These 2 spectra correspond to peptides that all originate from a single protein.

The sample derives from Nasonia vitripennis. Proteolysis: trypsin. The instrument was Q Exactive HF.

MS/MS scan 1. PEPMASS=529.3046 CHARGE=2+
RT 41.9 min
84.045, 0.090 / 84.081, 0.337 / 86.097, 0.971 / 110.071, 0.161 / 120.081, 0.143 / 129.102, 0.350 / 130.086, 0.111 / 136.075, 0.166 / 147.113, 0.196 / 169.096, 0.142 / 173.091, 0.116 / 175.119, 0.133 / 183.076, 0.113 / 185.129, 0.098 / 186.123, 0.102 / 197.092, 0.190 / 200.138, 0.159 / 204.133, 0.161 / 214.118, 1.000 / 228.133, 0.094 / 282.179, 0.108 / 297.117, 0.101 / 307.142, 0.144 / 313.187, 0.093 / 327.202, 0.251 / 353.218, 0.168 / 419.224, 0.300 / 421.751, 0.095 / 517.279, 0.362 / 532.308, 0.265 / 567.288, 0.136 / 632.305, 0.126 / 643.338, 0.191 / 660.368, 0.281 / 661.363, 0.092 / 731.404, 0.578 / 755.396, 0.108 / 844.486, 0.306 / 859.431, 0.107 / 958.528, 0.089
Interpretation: VNLAQLSQGK
Assignment confidence: 99%
Also possible: nothing close
Assignments:
84.045, 0.090 "imm. Q-NH3" / 84.081, 0.337 "imm. K-NH3" / 86.097, 0.971 "imm. L/I" / 110.071, 0.161 "n/a" / 120.081, 0.143 "n/a" / 129.102, 0.350 "y1-H2O" / 130.086, 0.111 "y1-NH3" / 136.075, 0.166 "n/a" / 147.113, 0.196 "y1" / 169.096, 0.142 "n/a" / 173.091, 0.116 "n/a" / 175.119, 0.133 "n/a" / 183.076, 0.113 "n/a" / 185.129, 0.098 "internal LA" / 186.123, 0.102 "a2" / 197.092, 0.190 "b2-NH3" / 200.138, 0.159 "internal NL-CO" / 204.133, 0.161 "y2" / 214.118, 1.000 "b2" / 228.133, 0.094 "internal NL" / 282.179, 0.108 "n/a" / 297.117, 0.101 "n/a" / 307.142, 0.144 "n/a" / 313.187, 0.093 "internal LAQ" / 327.202, 0.251 "b3" / 353.218, 0.168 "n/a" / 419.224, 0.300 "y4" / 421.751, 0.095 "n/a" / 517.279, 0.362 "n/a" / 532.308, 0.265 "y5" / 567.288, 0.136 "n/a" / 632.305, 0.126 "n/a" / 643.338, 0.191 "y6-NH3" / 660.368, 0.281 "y6" / 661.363, 0.092 "n/a" / 731.404, 0.578 "y7" / 755.396, 0.108 "n/a" / 844.486, 0.306 "y8" / 859.431, 0.107 "n/a" / 958.528, 0.089 "y9"

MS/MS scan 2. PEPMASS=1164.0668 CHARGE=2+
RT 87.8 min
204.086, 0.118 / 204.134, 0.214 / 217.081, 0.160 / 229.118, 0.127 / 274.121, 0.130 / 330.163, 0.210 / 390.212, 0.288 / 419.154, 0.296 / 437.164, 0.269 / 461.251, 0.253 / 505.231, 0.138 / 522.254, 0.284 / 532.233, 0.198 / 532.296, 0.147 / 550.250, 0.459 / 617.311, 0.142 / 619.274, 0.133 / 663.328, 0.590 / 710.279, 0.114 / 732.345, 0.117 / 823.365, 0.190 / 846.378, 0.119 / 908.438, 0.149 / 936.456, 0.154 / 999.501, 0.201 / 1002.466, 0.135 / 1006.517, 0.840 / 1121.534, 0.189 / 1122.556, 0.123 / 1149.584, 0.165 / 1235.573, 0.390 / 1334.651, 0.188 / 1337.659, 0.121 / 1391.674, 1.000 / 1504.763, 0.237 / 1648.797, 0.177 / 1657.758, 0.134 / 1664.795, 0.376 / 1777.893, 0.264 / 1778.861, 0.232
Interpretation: GYSEIIC(+57.02)IGVNDPFVMAAWGK
Assignment confidence: 99%
Also possible: nothing close
Assignments:
204.086, 0.118 "n/a" / 204.134, 0.214 "y2" / 217.081, 0.160 "internal SE" / 229.118, 0.127 "n/a" / 274.121, 0.130 "internal IC(+57.02)" / 330.163, 0.210 "internal SEI" / 390.212, 0.288 "y3" / 419.154, 0.296 "b4-H2O" / 437.164, 0.269 "b4" / 461.251, 0.253 "y4" / 505.231, 0.138 "n/a" / 522.254, 0.284 "a5" / 532.233, 0.198 "b5-H2O" / 532.296, 0.147 "n/a" / 550.250, 0.459 "b5" / 617.311, 0.142 "internal PFVMAA" / 619.274, 0.133 "n/a" / 663.328, 0.590 "b6" / 710.279, 0.114 "n/a" / 732.345, 0.117 "n/a" / 823.365, 0.190 "b7" / 846.378, 0.119 "n/a" / 908.438, 0.149 "n/a" / 936.456, 0.154 "b8" / 999.501, 0.201 "n/a" / 1002.466, 0.135 "n/a" / 1006.517, 0.840 "y9" / 1121.534, 0.189 "y10" / 1122.556, 0.123 "n/a" / 1149.584, 0.165 "n/a" / 1235.573, 0.390 "y11" / 1334.651, 0.188 "y12" / 1337.659, 0.121 "n/a" / 1391.674, 1.000 "y13" / 1504.763, 0.237 "y14" / 1648.797, 0.177 "n/a" / 1657.758, 0.134 "n/a" / 1664.795, 0.376 "b15" / 1777.893, 0.264 "y16" / 1778.861, 0.232 "n/a"

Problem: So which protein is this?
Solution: Peroxiredoxin-5 (100115662, A0A7M7H9Y3).

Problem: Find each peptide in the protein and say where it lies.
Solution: VNLAQLSQGK (110-119), GYSEIICIGVNDPFVMAAWGK (153-173).

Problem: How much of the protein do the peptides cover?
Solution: Covered residues: 31/242 (13%).